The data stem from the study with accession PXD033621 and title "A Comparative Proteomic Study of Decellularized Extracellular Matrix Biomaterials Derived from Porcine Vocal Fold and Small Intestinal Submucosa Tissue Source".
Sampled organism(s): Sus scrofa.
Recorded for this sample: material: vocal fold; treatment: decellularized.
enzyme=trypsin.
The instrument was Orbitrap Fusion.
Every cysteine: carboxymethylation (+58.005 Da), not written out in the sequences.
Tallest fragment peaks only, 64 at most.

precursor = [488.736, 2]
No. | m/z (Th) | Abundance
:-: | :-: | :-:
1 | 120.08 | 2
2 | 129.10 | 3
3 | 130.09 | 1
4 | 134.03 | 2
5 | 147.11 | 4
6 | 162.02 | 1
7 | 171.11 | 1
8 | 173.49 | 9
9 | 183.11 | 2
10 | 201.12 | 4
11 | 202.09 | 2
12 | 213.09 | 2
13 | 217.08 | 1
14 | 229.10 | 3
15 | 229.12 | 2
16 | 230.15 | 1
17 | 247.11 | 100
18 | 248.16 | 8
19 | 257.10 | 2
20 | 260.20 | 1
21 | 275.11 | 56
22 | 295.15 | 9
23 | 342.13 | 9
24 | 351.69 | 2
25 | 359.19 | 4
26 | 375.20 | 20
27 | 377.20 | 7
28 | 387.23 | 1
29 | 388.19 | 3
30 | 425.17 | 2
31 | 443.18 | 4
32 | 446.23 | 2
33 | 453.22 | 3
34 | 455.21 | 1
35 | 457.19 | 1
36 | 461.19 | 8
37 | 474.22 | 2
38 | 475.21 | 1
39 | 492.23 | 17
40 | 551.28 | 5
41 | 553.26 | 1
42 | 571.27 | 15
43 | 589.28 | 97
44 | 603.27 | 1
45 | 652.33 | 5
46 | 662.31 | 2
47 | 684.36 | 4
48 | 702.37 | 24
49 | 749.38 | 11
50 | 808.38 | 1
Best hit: CIIPN(deam)ETK
Conf.: possible, 50%
Competing matches: CLIPN(deam)ETK, possible, 50%
The I/L forms fit the peaks equally well.
Labelled peaks for the first candidate: 247.11 = a2, 589.28 = y5, 275.11 = b2, 702.37 = y6, 492.23 = y4, 571.27 = y5-H2O, 342.13 = int(PN(deam)E), 295.15 = y5(2+), 248.16 = y2, 377.20 = y3, 359.19 = y3-H2O, 443.18 = int(PN(deam)ET), 147.11 = y1, 684.36 = y6-H2O, 129.10 = y1-H2O, 388.19 = b3, 134.03 = a1, 474.22 = y4-H2O, 257.10 = b2-H2O, 351.69 = y6(2+), 213.09 = int(PN(deam)), 230.15 = y2-H2O, 130.09 = y1-NH3, 455.21 = int(IPN(deam)E)